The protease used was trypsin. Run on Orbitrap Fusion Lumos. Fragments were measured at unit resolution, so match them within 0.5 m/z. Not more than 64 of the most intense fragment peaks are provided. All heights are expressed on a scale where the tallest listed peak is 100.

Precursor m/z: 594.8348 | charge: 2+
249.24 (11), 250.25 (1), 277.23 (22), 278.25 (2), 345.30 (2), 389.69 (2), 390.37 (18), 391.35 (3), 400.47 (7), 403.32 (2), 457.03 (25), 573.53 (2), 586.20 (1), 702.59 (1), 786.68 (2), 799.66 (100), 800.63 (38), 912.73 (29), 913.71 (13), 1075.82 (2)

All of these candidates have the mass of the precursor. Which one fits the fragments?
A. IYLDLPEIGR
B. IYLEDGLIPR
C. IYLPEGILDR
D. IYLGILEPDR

Answer: C

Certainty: 99%
Assignments:
a2: 249.24
b2: 277.23
b3: 390.37
b3 13C: 391.35
y7^2: 400.47
y3: 403.32
y8^2: 457.03
y5: 573.53
y6: 702.59
b7: 786.68
y7: 799.66
y7 13C: 800.63
y8: 912.73
y8 13C: 913.71